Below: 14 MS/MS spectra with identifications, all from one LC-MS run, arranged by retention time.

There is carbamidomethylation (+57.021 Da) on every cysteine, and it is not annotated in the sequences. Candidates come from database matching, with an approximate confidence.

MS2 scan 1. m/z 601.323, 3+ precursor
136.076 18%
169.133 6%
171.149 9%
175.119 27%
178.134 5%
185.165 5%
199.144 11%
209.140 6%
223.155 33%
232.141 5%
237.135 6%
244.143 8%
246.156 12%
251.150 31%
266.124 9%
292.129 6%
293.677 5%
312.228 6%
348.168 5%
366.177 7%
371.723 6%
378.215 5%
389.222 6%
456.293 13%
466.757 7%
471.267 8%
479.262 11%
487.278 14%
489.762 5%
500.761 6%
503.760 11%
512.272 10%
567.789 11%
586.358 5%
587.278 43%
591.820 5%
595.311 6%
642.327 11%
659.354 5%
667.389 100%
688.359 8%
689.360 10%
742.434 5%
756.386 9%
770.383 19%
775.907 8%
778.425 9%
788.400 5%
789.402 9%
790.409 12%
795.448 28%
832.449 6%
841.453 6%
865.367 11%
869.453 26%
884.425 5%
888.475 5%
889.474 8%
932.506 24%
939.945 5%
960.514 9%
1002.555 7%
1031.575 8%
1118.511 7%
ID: HLDLYQVHQPNPAIR at M+1
Reliability: 99%
Other candidates: none in contention
Annotation:
y6+ 667.389
a2+ 223.155
b2+ 251.150
y7+ 795.448
y1+ 175.119
b7+ 869.453
y8+ 932.506
b6+ 770.383
Y immonium 136.076
y4+ 456.293
b8++ 503.760
b4+ 479.262
b9++ 567.789
b5+ 642.327
y7-NH3+ 778.425
HQ internal 266.124
y13++ 775.907
y9+ 1031.575
y8++ 466.757
b3+ 366.177
a7+ 841.453
parent-NH3+++ 595.311
YQ internal 292.129
VH internal 237.135
y14++ 832.449
VH-CO internal 209.140
b3-H2O+ 348.168

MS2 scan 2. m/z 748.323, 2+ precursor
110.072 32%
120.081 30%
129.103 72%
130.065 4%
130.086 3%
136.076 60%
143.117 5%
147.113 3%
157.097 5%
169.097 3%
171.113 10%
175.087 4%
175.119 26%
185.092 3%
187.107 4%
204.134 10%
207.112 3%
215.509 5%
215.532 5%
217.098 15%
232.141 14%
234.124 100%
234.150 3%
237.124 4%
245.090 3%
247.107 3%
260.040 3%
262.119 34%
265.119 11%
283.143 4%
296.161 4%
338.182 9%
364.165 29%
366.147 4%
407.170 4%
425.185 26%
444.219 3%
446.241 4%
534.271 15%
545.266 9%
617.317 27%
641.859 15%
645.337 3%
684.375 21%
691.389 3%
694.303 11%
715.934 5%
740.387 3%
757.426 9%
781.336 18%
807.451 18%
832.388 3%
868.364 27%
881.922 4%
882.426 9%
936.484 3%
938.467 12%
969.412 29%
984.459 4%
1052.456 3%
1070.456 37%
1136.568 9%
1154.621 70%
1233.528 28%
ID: NFYTTSSCGLCGK at M+1
Reliability: 99%
Other candidates: none in contention
Annotation:
a2+ 234.124
y1-H2O+ 129.103
Y immonium 136.076
y10+ 1070.456
b2+ 262.119
F immonium 120.081
y3+ 364.165
y9+ 969.412
y11+ 1233.528
y8+ 868.364
b3+ 425.185
y7+ 781.336
y5+ 534.271
YT internal 265.119
y6+ 694.303
y2+ 204.134
GL internal 171.113
GL-CO internal 143.117
y2-NH3+ 187.107
b3-H2O+ 407.170
YT-CO internal 237.124
y1+ 147.113
y1-NH3+ 130.086
y10-H2O+ 1052.456
b2-NH3+ 245.090
YT-H2O internal 247.107

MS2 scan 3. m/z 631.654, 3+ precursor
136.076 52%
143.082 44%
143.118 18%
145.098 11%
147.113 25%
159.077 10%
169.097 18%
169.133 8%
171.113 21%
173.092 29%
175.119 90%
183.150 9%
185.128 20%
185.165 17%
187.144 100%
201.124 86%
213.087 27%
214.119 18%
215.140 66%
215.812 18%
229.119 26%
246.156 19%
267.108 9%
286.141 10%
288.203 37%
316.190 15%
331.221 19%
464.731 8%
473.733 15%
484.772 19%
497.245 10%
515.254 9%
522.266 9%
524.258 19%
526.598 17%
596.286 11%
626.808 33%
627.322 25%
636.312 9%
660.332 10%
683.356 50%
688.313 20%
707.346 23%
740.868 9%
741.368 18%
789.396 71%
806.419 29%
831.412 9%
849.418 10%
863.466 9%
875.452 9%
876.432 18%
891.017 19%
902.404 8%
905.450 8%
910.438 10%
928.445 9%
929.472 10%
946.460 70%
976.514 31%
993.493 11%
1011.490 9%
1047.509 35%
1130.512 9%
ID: AAATPDLPMLVDNHDRR at M+1
Reliability: 99%
Other candidates: none in contention
Annotation:
y1+ 175.119
y13++ 789.396
y11++ 683.356
b2+ 143.082
y10++ 626.808
y2+ 331.221
b3+ 214.119
y12++ M+1 741.368
y12++ 740.868
y14-NH3++ 831.412

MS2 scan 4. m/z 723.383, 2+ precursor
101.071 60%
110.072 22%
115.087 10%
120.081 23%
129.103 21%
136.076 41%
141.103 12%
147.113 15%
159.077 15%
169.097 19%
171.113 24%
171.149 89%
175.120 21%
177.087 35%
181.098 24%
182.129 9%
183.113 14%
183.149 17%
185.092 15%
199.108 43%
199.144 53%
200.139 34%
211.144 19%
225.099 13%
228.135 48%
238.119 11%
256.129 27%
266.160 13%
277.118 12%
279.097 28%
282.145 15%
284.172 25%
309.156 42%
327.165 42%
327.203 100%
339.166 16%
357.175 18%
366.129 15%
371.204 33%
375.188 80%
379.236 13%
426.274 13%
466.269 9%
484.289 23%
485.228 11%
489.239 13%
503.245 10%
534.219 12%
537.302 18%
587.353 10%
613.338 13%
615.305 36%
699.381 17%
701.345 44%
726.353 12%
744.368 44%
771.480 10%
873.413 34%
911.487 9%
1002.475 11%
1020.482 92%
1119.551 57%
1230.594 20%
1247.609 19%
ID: VVQVFEMELSHK
Reliability: 90%
Other candidates: none in contention
Annotation:
b3+ 327.203
y8+ 1020.482
a2+ 171.149
Q immonium 101.071
y9+ 1119.551
b2+ 199.144
VQ internal 228.135
y6+ 744.368
y10-H2O++ 615.305
y7+ 873.413
VQ-CO internal 200.139
y3+ 371.204
y2+ 284.172
F immonium 120.081
y4+ 484.289
H immonium 110.072
y1-H2O+ 129.103
y10+ 1247.609
y1+ 147.113
y2-H2O+ 266.160
b4+ 426.274
SH internal 225.099
FE internal 277.118
y8-H2O+ 1002.475

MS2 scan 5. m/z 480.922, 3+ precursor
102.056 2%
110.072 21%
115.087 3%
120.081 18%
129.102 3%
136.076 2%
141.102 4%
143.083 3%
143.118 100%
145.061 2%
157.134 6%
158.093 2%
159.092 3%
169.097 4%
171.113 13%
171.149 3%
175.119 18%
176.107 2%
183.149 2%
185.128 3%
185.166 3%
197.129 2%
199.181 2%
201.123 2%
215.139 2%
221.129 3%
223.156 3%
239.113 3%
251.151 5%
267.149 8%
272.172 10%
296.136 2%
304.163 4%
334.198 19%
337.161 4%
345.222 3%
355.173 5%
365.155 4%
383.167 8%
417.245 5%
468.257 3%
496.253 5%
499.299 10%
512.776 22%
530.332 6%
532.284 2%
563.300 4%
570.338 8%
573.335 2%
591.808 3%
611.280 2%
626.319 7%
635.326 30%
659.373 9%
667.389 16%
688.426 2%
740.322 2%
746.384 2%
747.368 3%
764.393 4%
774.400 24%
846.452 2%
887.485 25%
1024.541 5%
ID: GISGTHLDELLER at M+1
Reliability: 99%
Other candidates: none in contention
Annotation:
a2+ 143.118
y11++ 635.326
y7+ 887.485
y6+ 774.400
y8++ 512.776
H immonium 110.072
y1+ 175.119
b2+ 171.113
y5+ 659.373
SGTH internal 383.167
y11-H2O++ 626.319
y4+ 530.332
y3+ 417.245
y8+ 1024.541
HL internal 251.151
y9++ 563.300
y2+ 304.163
TH internal 239.113
HL-CO internal 223.156
y10++ 591.808
IS internal 201.123
E immonium 102.056
y1-NH3+ 158.093
SG internal 145.061
GTH internal 296.136

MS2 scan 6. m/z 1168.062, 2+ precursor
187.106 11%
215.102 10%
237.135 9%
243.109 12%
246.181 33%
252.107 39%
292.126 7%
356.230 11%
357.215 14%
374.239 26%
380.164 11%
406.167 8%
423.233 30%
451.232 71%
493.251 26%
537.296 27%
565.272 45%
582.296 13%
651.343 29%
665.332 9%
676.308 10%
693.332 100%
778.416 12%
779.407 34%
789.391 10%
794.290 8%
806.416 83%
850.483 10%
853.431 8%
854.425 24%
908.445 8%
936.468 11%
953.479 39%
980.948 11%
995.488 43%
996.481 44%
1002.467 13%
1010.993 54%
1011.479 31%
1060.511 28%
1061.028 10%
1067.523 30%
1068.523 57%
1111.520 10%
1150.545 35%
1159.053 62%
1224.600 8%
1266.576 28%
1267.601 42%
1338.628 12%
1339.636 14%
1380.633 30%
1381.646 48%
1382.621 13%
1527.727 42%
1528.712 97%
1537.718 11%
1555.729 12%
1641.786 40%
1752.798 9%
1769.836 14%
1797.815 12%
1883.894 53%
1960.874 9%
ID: DVVHNQIFN[+0.9840]VGDSEQNYQVK at M+1
Reliability: 85%
Other candidates: none in contention
Annotation:
b6+ 693.332
y13+ 1528.712
b7+ 806.416
b4+ 451.232
parent-NH3++ 1159.053
b9+ 1068.523
y16+ 1883.894
y12+ 1381.646
b5+ 565.272
y8+ 995.488
y14+ 1641.786
HN internal 252.107
b8+ 953.479
b10-NH3+ 1150.545
y6+ 779.407
y2+ 246.181
a4+ 423.233
y5+ 651.343
y18++ 1060.511
y11+ 1266.576
y4+ 537.296
y3+ 374.239
HNQI internal 493.251
b12+ 1339.636
y15+ 1769.836
y3-NH3+ 357.215
y17-NH3++ 1002.467
b14+ 1555.729
b16+ 1797.815
NQ internal 243.109
b17++ 980.948
a2+ 187.106
b14-H2O+ 1537.718
b8-NH3+ 936.468
y3-H2O+ 356.230
b6-NH3+ 676.308
b7-NH3+ 789.391
b2+ 215.102
y15-NH3+ 1752.798
b17+ 1960.874
VH internal 237.135
b11+ 1224.600
y7+ 908.445

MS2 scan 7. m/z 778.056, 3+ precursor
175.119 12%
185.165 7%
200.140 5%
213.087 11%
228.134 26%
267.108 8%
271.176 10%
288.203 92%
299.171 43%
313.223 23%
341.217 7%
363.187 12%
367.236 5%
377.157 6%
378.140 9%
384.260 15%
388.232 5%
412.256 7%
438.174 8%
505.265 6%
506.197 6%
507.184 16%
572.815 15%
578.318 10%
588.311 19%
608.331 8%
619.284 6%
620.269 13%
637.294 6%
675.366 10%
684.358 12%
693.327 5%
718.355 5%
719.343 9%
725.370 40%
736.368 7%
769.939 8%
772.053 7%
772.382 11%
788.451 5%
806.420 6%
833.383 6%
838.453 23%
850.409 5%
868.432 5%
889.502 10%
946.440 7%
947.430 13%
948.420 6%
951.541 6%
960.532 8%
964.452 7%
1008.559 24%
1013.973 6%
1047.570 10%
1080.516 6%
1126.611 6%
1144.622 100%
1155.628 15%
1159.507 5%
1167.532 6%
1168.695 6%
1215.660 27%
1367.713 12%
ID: QEHELVNNPDFGLLHNADLR at M+1
Reliability: 99%
Other candidates: none in contention
Annotation:
y2+ 288.203
y6+ 725.370
y9+ 1008.559
y7+ 838.453
y5+ 588.311
b4-NH3+ 507.184
y10+ 1155.628
b8-NH3+ 947.430
b5-NH3+ 620.269
y12++ 684.358
y12+ 1367.713
y1+ 175.119
y6++ 363.187
PD internal 213.087
parent-NH3+++ M+1 772.382
y10++ 578.318
y2-NH3+ 271.176
b3-NH3+ 378.140
b6-NH3+ 719.343
EH internal 267.108
HNAD internal 438.174
b8+ 964.452
b8-H2O+ 946.440
b6+ 736.368
parent-NH3+++ 772.053
b7-NH3+ 833.383
b5+ 637.294
b5-H2O+ 619.284
b3-H2O+ 377.157
b4-H2O+ 506.197
y8+ 951.541
b18-NH3++ 1013.973
b6-H2O+ 718.355
b7+ 850.409
b10-NH3+ 1159.507

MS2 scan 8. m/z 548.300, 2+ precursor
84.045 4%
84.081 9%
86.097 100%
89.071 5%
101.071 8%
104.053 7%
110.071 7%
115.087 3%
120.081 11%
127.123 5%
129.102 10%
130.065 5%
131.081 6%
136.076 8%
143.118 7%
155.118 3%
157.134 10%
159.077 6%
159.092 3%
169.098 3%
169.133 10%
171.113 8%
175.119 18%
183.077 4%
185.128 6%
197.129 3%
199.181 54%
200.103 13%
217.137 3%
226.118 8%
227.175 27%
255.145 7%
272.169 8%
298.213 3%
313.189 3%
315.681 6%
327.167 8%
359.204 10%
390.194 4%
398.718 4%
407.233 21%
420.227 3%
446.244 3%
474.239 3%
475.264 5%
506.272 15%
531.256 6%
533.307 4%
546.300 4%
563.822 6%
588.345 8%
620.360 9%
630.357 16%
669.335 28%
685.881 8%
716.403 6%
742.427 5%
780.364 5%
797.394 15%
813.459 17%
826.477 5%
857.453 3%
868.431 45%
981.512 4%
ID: LLAQYFSPR at M+1
Reliability: 90%
Other candidates: none in contention
Annotation:
L/I immonium 86.097
a2+ 199.181
y7+ 868.431
y5+ 669.335
b2+ 227.175
y1+ 175.119
y4+ 506.272
y6+ 797.394
AQ internal 200.103
F immonium 120.081
LA-CO internal 157.134
y3+ 359.204
Q immonium 101.071
Y immonium 136.076
y2+ 272.169
y2-NH3+ 255.145
LA internal 185.128
y6-NH3+ 780.364
y8+ 981.512
Q-NH3 immonium 84.045
y6-H2O++ 390.194
LAQ internal 313.189
b3+ 298.213

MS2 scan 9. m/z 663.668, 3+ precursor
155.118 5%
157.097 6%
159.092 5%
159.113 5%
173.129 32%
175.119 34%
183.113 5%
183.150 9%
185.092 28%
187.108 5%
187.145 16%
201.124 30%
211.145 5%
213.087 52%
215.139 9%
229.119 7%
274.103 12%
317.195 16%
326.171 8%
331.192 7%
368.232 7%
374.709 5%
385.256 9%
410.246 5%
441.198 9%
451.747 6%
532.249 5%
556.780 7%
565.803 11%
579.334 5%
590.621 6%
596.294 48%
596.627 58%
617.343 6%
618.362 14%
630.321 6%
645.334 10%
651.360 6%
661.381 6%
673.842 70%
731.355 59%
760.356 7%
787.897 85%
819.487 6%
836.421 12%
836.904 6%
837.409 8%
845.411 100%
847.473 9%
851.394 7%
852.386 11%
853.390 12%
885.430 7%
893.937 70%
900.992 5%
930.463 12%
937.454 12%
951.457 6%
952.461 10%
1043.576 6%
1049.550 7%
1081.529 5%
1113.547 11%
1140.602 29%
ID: LSPDLDSEVERETMPLR at M+2
Reliability: 99%
Other candidates: none in contention
Annotation:
y14++ 845.411
y13++ 787.897
y15++ 893.937
y11++ 673.842
y12++ 731.355
y15+++ M+1 596.627
PD internal 213.087
y15+++ 596.294
y1+ 175.119
a2+ 173.129
b2+ 201.124
SP internal 185.092
y16++ 937.454
y9++ 565.803
PDLD internal 441.198
PL-CO internal 183.150
y3+ 385.256
PDL internal 326.171
y14-NH3++ M+1 837.409
y15-NH3++ 885.430
y3-NH3+ 368.232
DL internal 229.119
y7++ 451.747
y14-NH3++ 836.904
SP-CO internal 157.097
y5+ 617.343
y10++ 630.321
b2-H2O+ 183.113
PL internal 211.145

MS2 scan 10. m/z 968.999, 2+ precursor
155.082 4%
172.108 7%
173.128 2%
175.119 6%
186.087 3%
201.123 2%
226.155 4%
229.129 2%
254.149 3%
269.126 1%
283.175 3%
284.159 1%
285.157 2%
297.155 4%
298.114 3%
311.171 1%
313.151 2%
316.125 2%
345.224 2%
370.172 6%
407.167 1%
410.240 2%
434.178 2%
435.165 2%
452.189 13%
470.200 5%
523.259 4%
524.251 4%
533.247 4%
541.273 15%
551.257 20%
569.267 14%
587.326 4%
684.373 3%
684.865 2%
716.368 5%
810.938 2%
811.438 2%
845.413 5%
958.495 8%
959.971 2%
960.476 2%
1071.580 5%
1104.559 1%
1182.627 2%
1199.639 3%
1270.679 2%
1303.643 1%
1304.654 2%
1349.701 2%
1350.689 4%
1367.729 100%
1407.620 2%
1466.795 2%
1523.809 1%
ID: SGGGGPGVPAQILEENQGLR at M+1
Reliability: 99%
Other candidates: none in contention
Annotation:
y12+ 1367.729
b8-H2O+ 551.257
a8+ 541.273
b8+ 569.267
b7-H2O+ 452.189
y8+ 958.495
y1+ 175.119
y7+ 845.413
y9+ 1071.580
b7+ 470.200
y6+ 716.368
GP internal 155.082
y5+ 587.326
PAQ internal 297.155
y10+ 1199.639
QG internal 186.087
y12++ 684.373
PGV internal 254.149
b5-H2O+ 298.114
y15++ M+1 811.438
y15++ 810.938
y11+ 1270.679
PAQI internal 410.240
y3+ 345.224
b5+ 316.125
y13+ 1466.795
y14+ 1523.809
GGGP internal 269.126
GPGV internal 311.171

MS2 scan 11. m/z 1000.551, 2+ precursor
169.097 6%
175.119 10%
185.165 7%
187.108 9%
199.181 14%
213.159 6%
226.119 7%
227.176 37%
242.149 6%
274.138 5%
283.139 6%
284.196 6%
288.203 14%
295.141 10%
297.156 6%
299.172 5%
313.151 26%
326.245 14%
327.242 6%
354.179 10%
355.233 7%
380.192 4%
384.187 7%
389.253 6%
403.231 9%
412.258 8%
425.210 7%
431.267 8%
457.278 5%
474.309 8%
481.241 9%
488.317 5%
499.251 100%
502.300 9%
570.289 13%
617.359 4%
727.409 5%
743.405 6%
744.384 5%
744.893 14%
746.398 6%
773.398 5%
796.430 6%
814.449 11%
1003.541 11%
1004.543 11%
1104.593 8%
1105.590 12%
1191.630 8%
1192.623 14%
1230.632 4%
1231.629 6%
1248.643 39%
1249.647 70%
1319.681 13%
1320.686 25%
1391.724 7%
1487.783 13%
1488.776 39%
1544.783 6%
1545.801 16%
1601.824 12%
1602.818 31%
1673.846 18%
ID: LLVAGGPAAGSTGTVEEVTLR at M+2
Reliability: 99%
Other candidates: none in contention
Annotation:
y12+ M+1 1249.647
y12+ 1248.643
y15+ M+1 1488.776
b2+ 227.176
y17+ M+1 1602.818
y13+ M+1 1320.686
b3+ 326.245
a2+ 199.181
y11+ M+1 1192.623
y2+ 288.203
y15+ 1487.783
y13+ 1319.681
y10+ M+1 1105.590
y17+ 1601.824
y9+ M+1 1004.543
y9+ 1003.541
y1+ 175.119
y10+ 1104.593
y11+ 1191.630
GPA internal 226.119
PAAGS internal 384.187
y6+ 746.398
y16+ 1544.783
y3+ 389.253
y12-NH3+ 1231.629
AGGP internal 283.139
LVA internal 284.196
GPAA internal 297.156
y15++ 744.384
y4+ 488.317
y5+ 617.359
y12-H2O+ 1230.632

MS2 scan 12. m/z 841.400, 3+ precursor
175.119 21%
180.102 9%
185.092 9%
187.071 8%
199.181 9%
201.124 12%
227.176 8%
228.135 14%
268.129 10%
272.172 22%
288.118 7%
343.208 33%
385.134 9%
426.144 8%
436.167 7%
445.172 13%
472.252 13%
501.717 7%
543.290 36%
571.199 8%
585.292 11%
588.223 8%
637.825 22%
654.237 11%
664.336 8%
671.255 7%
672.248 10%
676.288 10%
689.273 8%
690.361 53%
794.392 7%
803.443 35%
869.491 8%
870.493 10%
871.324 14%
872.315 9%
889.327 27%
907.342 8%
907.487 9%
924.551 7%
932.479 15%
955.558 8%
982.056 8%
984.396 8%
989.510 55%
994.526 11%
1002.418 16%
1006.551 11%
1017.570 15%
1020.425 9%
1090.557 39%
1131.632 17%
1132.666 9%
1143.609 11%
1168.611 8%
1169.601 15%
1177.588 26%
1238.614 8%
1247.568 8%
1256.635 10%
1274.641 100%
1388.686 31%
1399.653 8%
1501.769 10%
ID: QSADGETMSILNPSTGELFAEAPR at M+1
Reliability: 99%
Other candidates: none in contention
Annotation:
y12+ 1274.641
y9+ 989.510
y6+ 690.361
y10+ 1090.557
y5+ 543.290
y7+ 803.443
y3+ 343.208
y13+ 1388.686
y11+ 1177.588
y2+ 272.172
y12++ 637.825
y1+ 175.119
b10-H2O+ 1002.418
y8+ 932.479
LN internal 228.135
y4+ 472.252
SI internal 201.124
PSTGEL internal 585.292
y14+ 1501.769
y12-H2O+ 1256.635
b7-NH3+ 672.248
IL-CO internal 199.181
b4-NH3+ 385.134
PS internal 185.092
b10+ 1020.425
b9+ 907.342
b7+ 689.273
b6+ 588.223
b6-NH3+ 571.199
b12+ 1247.568
AD internal 187.071
IL internal 227.176
GET internal 288.118

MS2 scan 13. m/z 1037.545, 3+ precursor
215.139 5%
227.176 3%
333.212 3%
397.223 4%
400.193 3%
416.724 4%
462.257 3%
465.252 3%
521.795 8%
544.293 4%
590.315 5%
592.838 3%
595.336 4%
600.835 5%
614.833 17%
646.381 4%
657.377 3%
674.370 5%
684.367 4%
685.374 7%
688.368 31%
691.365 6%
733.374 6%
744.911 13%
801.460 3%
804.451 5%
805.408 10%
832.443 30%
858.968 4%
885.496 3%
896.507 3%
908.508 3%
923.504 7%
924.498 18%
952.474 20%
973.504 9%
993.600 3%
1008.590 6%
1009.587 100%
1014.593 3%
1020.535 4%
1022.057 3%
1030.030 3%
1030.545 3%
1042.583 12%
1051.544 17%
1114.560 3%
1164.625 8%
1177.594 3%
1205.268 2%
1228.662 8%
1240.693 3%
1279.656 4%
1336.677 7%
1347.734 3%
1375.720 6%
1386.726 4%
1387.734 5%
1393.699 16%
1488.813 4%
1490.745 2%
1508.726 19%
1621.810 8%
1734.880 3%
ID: ADGRPHVVPIWFLLDGGDIVFNTGAESVK at M+1
Reliability: 99%
Other candidates: none in contention
Annotation:
b12++ 688.368
b8+ 832.443
y9+ 952.474
y15+ 1508.726
y10+ 1051.544
b11++ 614.833
y14+ 1393.699
b13++ 744.911
b10+ 1042.583
y8+ 805.408
b18++ 973.504
b10++ 521.795
y16+ 1621.810
b11+ 1228.662
y11+ 1164.625
y13+ 1336.677
b7+ 733.374
y7+ 691.365
b12+ 1375.720
a8+ 804.451
y6+ 590.315
y12+ 1279.656
PIWF internal 544.293
b13+ 1488.813
b15++ 858.968
PIW internal 397.223
b8++ 416.724
PIWFL internal 657.377
a10+ 1014.593
y17+ 1734.880
b9++ 465.252
b14++ 801.460
y3+ 333.212
b4+ 400.193
a12+ 1347.734
LL internal 227.176
y4+ 462.257

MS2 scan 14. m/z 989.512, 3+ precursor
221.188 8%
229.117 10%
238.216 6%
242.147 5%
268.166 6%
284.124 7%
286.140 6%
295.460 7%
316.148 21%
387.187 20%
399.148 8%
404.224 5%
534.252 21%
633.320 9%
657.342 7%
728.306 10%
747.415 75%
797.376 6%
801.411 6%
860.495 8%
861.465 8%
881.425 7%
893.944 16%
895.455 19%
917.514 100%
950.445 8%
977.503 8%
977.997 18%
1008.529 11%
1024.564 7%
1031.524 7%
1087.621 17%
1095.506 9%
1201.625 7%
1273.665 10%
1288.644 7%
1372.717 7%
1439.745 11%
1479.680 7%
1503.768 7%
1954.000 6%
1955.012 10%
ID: SDLAFVDDSSILTDIVDAVAGLPVFGTAR at M+2
Reliability: 90%
Other candidates: none in contention
Annotation:
y9+ 917.514
y7+ 747.415
b3+ 316.148
b5+ 534.252
b4+ 387.187
y11+ 1087.621
DL internal 229.117
b6+ 633.320
y8+ 860.495
y27-H2O++ 1372.717
b14+ 1479.680
VDA internal 286.140
GLP internal 268.166
y4+ 404.224
AVA internal 242.147

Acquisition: Organism(s): Frankia alni ACN14a. Sample details: strain: ACN14a. Protein cleavage by trypsin. These spectra were measured on Q Exactive.